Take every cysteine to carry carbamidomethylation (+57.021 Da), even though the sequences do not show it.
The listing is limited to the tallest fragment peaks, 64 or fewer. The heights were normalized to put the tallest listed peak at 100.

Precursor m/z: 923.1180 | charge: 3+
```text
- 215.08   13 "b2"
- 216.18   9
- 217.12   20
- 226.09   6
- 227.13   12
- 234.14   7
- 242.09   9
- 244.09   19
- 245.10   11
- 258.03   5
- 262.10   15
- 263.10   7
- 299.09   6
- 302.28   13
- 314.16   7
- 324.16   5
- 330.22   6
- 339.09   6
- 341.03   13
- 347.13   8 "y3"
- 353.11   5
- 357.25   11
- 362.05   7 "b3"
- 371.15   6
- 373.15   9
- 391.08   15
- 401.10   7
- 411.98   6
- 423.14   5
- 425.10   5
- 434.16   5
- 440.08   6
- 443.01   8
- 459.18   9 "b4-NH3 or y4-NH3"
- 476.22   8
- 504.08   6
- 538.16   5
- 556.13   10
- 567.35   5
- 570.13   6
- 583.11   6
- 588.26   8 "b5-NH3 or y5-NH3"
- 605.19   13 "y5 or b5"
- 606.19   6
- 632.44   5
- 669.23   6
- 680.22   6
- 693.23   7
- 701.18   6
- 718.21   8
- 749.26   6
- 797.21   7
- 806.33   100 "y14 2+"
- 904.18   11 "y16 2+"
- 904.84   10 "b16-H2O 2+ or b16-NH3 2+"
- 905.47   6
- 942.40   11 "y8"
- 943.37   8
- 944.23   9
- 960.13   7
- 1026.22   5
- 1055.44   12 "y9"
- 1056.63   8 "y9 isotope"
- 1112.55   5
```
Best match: TLM[Oxidation]NELNEPVPESEIIHSLEEAEK
Assignment confidence: 0.90
Modified residues: oxidation on M3 | Theoretical neutral mass: 2766.3270 Da | Error: +1.9 ppm | Explained intensity: 34% | Cleavages seen: 7 of 23 | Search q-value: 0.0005 | Protein: Carbamoyl phosphate synthase pyrimidine-specific large chain (pyrAB, P25994) | Precursor neutral mass: 2766.332 Da | Residues whose order the peaks leave open: T1-L2, N4-E8, P9-V10, P11-I15, H17-E21, A22-K24

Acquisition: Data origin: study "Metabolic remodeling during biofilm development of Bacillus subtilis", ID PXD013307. Organism: Bacillus subtilis subsp. subtilis NCIB 3610 = ATCC 6051 = DSM 10. Sample conditions: strain: NCIB 3610; material: pellicle biofilm cells; time: 28 h. The protease used was trypsin. Dissociation method: HCD. Fragment tolerance: 0.5 m/z.